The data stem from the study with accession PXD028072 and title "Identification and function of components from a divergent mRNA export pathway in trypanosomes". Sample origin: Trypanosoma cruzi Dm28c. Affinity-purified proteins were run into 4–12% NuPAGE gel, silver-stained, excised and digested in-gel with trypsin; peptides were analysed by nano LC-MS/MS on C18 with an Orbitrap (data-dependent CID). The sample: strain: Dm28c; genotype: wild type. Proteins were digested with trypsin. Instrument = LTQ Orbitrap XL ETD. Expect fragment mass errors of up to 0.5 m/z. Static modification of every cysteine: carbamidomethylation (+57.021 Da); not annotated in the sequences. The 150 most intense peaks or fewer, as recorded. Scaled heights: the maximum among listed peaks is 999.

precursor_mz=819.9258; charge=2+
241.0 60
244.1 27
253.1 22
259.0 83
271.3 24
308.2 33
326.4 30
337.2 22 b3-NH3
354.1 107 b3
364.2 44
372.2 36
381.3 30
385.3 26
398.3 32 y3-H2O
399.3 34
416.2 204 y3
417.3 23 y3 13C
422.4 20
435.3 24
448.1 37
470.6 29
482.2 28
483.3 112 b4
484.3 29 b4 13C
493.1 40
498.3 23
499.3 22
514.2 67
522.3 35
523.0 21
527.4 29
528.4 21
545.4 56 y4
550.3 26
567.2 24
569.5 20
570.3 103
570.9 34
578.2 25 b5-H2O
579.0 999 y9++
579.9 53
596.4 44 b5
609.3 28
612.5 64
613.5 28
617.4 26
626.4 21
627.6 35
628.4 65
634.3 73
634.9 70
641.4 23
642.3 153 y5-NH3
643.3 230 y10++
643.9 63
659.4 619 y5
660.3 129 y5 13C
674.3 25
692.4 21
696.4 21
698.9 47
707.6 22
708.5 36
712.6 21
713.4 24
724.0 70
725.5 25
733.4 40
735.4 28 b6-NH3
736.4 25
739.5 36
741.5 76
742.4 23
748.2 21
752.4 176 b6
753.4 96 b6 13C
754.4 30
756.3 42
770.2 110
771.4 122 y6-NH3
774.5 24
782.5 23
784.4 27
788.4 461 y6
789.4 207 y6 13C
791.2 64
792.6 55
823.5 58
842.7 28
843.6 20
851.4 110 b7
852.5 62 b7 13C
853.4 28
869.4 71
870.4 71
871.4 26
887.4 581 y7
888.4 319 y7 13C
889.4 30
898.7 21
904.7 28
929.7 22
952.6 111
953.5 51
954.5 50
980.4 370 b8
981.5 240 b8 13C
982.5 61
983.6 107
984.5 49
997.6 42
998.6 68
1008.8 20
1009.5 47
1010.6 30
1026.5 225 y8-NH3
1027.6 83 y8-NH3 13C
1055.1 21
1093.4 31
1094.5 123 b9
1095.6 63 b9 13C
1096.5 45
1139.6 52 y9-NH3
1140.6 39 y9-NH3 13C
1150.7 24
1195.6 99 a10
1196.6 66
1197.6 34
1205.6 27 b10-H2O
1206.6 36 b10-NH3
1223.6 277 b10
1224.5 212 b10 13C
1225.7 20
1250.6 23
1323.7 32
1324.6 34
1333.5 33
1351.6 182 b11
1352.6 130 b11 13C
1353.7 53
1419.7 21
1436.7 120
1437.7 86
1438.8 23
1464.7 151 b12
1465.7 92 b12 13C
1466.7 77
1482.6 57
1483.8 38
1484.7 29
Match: [Gln->pyro-Glu]-QLEELRVENEQLR (prob. 0.99)
Modifications: cyclisation to pyroglutamate on the N-terminus
Chemical formula: C69H115N21O25
Calculated monoisotopic mass: 1637.8373 Da
Precursor mass error: -0.2 ppm
Intensity explained: 62%
Cleavages seen: 10 of 12
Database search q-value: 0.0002
From protein: Flagellar attachment zone protein 1 conserved domain-containing protein (C4B63_49g71, A0A2V2V4Z1)